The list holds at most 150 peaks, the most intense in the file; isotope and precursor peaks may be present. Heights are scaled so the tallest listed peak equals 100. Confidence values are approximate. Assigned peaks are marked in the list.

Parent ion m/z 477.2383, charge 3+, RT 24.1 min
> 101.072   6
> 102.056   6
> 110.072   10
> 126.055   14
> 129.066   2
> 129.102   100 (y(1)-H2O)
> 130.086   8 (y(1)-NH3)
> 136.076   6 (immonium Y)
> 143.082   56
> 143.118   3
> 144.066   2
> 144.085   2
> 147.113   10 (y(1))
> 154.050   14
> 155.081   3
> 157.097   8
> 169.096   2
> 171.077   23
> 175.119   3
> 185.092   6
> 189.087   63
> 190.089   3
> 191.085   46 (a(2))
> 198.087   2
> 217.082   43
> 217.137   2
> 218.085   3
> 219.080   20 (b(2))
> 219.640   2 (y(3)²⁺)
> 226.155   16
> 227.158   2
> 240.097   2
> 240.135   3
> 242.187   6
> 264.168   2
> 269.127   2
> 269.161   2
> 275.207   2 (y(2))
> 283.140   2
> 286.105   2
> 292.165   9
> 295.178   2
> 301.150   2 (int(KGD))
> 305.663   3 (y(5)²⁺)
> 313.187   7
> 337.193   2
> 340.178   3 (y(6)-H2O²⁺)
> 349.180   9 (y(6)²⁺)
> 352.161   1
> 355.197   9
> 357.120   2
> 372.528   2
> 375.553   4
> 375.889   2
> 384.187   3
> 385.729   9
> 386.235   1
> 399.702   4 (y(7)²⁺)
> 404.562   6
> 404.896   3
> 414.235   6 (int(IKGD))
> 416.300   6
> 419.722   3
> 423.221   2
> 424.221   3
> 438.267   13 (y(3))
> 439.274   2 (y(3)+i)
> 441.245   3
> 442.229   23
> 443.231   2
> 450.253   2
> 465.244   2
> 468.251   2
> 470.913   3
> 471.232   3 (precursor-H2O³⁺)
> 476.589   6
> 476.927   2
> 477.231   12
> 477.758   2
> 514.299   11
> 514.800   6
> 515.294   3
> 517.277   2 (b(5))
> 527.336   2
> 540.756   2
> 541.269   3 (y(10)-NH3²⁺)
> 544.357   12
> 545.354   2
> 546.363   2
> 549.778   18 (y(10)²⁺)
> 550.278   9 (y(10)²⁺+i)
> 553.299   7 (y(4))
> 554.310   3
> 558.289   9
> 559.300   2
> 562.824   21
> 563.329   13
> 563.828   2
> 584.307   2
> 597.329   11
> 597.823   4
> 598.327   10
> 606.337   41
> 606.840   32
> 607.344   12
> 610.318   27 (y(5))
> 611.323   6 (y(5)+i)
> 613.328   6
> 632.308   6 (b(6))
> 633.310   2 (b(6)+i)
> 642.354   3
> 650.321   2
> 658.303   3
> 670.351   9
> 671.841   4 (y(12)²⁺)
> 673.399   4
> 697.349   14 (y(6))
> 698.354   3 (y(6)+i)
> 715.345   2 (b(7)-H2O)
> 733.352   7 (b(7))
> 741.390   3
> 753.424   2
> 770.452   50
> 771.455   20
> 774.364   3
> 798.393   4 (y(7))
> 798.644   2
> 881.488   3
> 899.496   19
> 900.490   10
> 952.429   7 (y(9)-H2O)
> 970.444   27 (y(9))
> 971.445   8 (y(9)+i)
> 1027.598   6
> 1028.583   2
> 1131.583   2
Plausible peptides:
* SMIKGDTSGDYKK (confidence 99%)
Calculated monoisotopic mass: 1428.6919 Da
Precursor mass error: +0.8 ppm
Bond coverage: 12 of 12
Protein match: Annexin A5 (ANXA5, P08758)
Position in protein: 298-310
Species: Homo sapiens
Observed mass: 1428.693 Da
Order not shown by the fragments: none

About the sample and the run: The material is from Homo sapiens. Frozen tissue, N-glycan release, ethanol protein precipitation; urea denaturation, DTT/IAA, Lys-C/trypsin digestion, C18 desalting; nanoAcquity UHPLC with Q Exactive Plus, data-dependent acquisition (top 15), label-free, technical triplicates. Fragmented using HCD.